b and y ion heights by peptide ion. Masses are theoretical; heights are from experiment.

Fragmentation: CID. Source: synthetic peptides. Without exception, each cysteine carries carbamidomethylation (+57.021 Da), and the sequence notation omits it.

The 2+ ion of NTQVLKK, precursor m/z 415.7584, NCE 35
[147.1128,315] "y1"
[216.0979,292] "b2"
[275.2078,214] "y2"
[308.2130,22] "y5++"
[342.7056,45] "b6++"
[344.1565,169] "b3"
[358.7369,955] "y6++"
[388.2918,337] "y3"
[443.2249,360] "b4"
[487.3603,472] "y4"
[556.3090,303] "b5"
[615.4188,1000] "y5"
[684.4039,101] "b6"
[716.4665,169] "y6"

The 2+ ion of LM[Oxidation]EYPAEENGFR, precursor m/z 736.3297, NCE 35
[261.1267,80] "b2"
[379.2088,30] "y3"
[390.1693,130] "b3"
[460.2170,30] "y8++"
[493.2518,40] "y4"
[541.7487,10] "y9++"
[553.2327,360] "b4"
[606.2700,20] "y10++"
[622.2944,110] "y5"
[650.2854,30] "b5"
[679.7877,80] "y11++"
[721.3225,40] "b6"
[751.3369,40] "y6"
[822.3741,20] "y7"
[850.3651,50] "b7"
[919.4268,1000] "y8"
[979.4077,20] "b8"
[1082.4901,170] "y9"
[1093.4507,10] "b9"
[1211.5327,220] "y10"

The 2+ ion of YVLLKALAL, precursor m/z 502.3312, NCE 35
[203.1390,60] "y2"
[263.1390,390] "b2"
[371.2653,30] "y7++"
[376.2231,100] "b3"
[387.2602,20] "y4"
[436.7838,40] "b8++"
[489.3072,70] "b4"
[515.3552,120] "y5"
[617.4021,10] "b5"
[628.4392,200] "y6"
[688.4392,10] "b6"
[741.5233,1000] "y7"
[801.5233,130] "b7"
[840.5917,10] "y8"
[872.5604,160] "b8"

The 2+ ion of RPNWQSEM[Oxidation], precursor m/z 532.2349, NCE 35
[166.0532,636] "y1"
[254.1611,273] "b2"
[277.6453,182] "b4++"
[295.0958,182] "y2"
[368.2041,91] "b3"
[382.1279,364] "y3"
[449.7119,364] "b7++"
[510.1864,455] "y4"
[554.2834,273] "b4"
[682.3420,727] "b5"
[769.3740,364] "b6"
[810.3087,182] "y6"
[898.4166,1000] "b7"

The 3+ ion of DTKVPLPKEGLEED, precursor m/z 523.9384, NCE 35
[263.0874,90] "y2"
[271.1526,20] "b5++"
[327.6947,80] "b6++"
[345.1768,10] "b3"
[376.2211,10] "b7++"
[392.1300,40] "y3"
[440.2686,50] "b8++"
[444.2453,70] "b4"
[458.7166,190] "y8++"
[505.2140,20] "y4"
[533.3006,10] "b10++"
[541.2980,60] "b5"
[589.8426,70] "b11++"
[654.3821,1000] "b6"
[677.3666,30] "y12++"
[691.2781,20] "y6"
[718.8852,710] "b13++"
[916.4258,100] "y8"

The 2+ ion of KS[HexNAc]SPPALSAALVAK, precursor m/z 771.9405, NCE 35
[218.1499,30] "y2"
[317.2183,50] "y3"
[419.2137,80] "b2"
[430.3024,30] "y4"
[442.7398,20] "b7++"
[470.7949,40] "y10++"
[501.3395,20] "y5"
[506.2457,40] "b3"
[519.3213,1000] "y11++"
[557.2930,20] "b10++"
[562.8373,140] "y12++"
[572.3766,30] "y6"
[613.8350,10] "b11++"
[659.4086,120] "y7"
[663.3692,30] "b12++"
[698.8878,20] "b13++"
[707.8930,60] "y13++"
[843.5298,20] "y9"
[884.4724,10] "b7"
[940.5826,160] "y10"
[1037.6354,860] "y11"
[1042.5415,10] "b9"
[1113.5786,10] "b10"
[1124.6674,630] "y12"
[1226.6627,30] "b11"
[1325.7311,110] "b12"
[1396.7682,60] "b13"
[1414.7788,390] "y13"

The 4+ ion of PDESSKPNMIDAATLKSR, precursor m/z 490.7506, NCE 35
[175.1190,10] "y1"
[213.0870,90] "b2"
[252.1686,20] "y4++"
[262.1510,40] "y2"
[302.6925,70] "y5++"
[338.2110,20] "y6++"
[342.1296,50] "b3"
[373.7296,160] "y7++"
[390.2459,130] "y3"
[407.2203,20] "y11+++"
[428.1958,30] "b8++"
[429.1616,30] "b4"
[431.2431,70] "y8++"
[439.5712,220] "y12+++"
[482.2695,200] "y13+++"
[503.3300,80] "y4"
[511.2802,70] "y14+++"
[516.1936,20] "b5"
[540.2909,310] "y15+++"
[550.2581,40] "b10++"
[553.3054,70] "y10++"
[583.3051,790] "y16+++"
[595.9611,30] "b17+++"
[604.3777,100] "y5"
[607.7715,180] "b11++"
[610.3268,60] "y11++"
[621.6474,1000] "y17+++"
[643.2901,30] "b12++"
[644.2886,70] "b6"
[658.8532,150] "y12++"
[675.4148,40] "y6"
[678.8087,30] "b13++"
[722.9007,20] "y13++"
[729.3325,20] "b14++"
[741.3414,50] "b7"
[746.4519,20] "y7"
[766.4167,30] "y14++"
[809.9327,40] "y15++"
[861.4789,50] "y8"

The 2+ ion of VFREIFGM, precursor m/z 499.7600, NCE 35
[150.0583,138] "y1"
[207.0798,1000] "y2"
[354.1482,793] "y3"
[403.2452,69] "b3"
[425.2345,86] "b7++"
[450.2258,34] "y7++"
[467.2323,362] "y4"
[532.2878,34] "b4"
[645.3719,121] "b5"
[792.4403,241] "b6"
[849.4617,86] "b7"

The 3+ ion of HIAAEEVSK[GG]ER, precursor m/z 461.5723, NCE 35
[175.1190,60] "y1"
[251.1503,70] "b2"
[261.6372,10] "b5++"
[273.6534,40] "y3++"
[304.1616,240] "y2"
[317.1694,430] "y4++"
[322.1874,20] "b3"
[326.1585,90] "b6++"
[366.7036,380] "y5++"
[375.6927,140] "b7++"
[393.2245,100] "b4"
[419.2087,160] "b8++"
[431.2249,50] "y6++"
[495.7462,10] "y7++"
[522.2671,270] "b5"
[531.2647,60] "y8++"
[540.2776,50] "b9++"
[546.2994,270] "y3"
[566.7833,150] "y9++"
[604.7990,50] "b10++"
[623.3253,80] "y10++"
[633.3315,1000] "y4"
[651.3097,990] "b6"
[732.3999,160] "y5"
[750.3781,300] "b7"
[837.4101,20] "b8"
[861.4424,20] "y6"

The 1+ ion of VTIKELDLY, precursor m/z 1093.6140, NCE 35
[442.3024,30] "b4"
[571.3450,60] "b5"
[652.3188,80] "y5"
[684.4291,150] "b6"
[780.4138,120] "y6"
[799.4560,310] "b7"
[893.4979,80] "y7"
[912.5400,1000] "b8"

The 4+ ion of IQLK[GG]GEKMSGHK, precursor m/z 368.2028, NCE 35
[147.1128,20] "y1"
[214.6162,20] "y4++"
[242.1499,270] "b2"
[280.1365,20] "y5++"
[284.1717,10] "y2"
[291.8131,10] "y8+++"
[299.1896,210] "b4++"
[304.5151,10] "b7+++"
[327.7003,20] "b5++"
[341.1932,50] "y3"
[344.1840,80] "y6++"
[348.1953,60] "b8+++"
[355.2340,150] "b3"
[372.5257,20] "y9+++"
[377.2060,10] "b9+++"
[392.2216,20] "b6++"
[396.2131,10] "b10+++"
[408.7053,110] "y7++"
[410.2204,1000] "y10+++"
[428.2252,330] "y4"
[437.2160,370] "y8++"
[441.8994,130] "b11+++"
[452.9066,860] "y11+++"
[456.2691,30] "b7++"
[558.2849,80] "y9++"
[559.2657,30] "y5"
[597.3719,10] "b4"
[614.8270,20] "y10++"